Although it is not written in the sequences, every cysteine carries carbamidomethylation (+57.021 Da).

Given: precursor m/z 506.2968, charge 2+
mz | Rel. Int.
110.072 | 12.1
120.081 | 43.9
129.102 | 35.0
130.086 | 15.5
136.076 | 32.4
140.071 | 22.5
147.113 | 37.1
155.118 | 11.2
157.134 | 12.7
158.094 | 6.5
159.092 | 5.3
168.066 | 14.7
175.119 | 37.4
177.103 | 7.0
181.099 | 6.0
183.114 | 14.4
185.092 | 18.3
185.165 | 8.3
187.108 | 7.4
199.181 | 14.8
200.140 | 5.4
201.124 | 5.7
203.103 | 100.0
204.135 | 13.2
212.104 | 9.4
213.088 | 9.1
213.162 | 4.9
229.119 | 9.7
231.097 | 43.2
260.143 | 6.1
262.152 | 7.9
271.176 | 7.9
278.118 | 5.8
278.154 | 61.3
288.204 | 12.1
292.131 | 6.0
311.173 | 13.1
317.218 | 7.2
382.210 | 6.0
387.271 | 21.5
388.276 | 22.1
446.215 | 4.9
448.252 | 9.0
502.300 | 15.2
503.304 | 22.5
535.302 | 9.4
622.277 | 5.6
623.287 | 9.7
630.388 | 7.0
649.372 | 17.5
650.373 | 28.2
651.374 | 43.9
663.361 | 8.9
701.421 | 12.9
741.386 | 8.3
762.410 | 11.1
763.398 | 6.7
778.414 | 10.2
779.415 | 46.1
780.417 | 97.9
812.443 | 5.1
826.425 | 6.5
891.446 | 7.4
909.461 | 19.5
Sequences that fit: {"[Delta:H(2)C(2)]-VGQAVDVIGK": 0.40, "none of these": 0.60}
Observed mass: 1010.579 Da
Matched peaks: 147.113 (y1), 204.135 (y2), 317.218 (y3), 630.388 (y6), 701.421 (y7), 183.114 (b2), 311.173 (b3), 382.210 (b4), 129.102 (y1-H2O), 130.086 (y1-NH3), 187.108 (y2-NH3), 812.443 (y8-NH3), 155.118 (a2)

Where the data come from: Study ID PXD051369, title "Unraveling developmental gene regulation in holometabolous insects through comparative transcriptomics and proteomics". Material from Bombyx mori was analysed. Recorded for this sample: material: whole animal; time: pupa, day 3 post-pupation; stage: pupa. Digested with trypsin. The instrument was Orbitrap Exploris 480, and the fragmentation method was HCD.